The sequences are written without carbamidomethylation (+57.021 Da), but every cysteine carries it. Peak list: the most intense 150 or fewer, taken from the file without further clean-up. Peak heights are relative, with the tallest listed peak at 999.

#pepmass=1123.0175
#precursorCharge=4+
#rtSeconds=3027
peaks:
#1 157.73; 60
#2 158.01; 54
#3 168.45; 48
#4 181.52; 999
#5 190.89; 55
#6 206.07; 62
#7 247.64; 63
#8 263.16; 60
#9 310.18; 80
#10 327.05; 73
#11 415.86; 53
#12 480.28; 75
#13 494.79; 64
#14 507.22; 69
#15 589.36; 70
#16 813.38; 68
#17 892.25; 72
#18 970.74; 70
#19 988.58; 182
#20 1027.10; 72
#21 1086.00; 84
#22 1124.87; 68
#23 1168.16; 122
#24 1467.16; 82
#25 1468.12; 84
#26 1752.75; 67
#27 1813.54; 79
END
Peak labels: y2 +YK = 310.18, y4 +AV = 480.28, y9 = 988.58, y9++ = 494.79, y18-H2O++ = 1086.00
Best match: EIM[Oxidation]KEKEPQPPNLDFEM[Oxidation]DPEDEEMYFQEPGQLLAVYK
Reliability: 20%
Next best: EIM[Oxidation]KEKEPQPPNLDFEMDPEDEEM[Oxidation]YFQEPGQLLAVYK (20%); EIMKEKEPQPPNLDFEM[Oxidation]DPEDEEM[Oxidation]YFQEPGQLLAVYK (20%)
The doubt is over which residue is modified.
Measured neutral mass: 4488.041 Da

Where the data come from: This sample is of Chlamydomonas reinhardtii origin. Experimental condition: strain: CC-4422 (dhc1b-3, mt+); genotype: dhc1b-3 temperature-sensitive dynein-2 heavy chain mutant; material: cilia; treatment: 34 °C for 10 hours, in situ DSSO cross-linking; medium: Tris-acetate-phosphate (TAP); extract: DSSO cross-linked peptides, size exclusion chromatography fraction; fraction: SEC B2. The enzyme used for digestion was trypsin. For these measurements the instrument was Orbitrap Eclipse.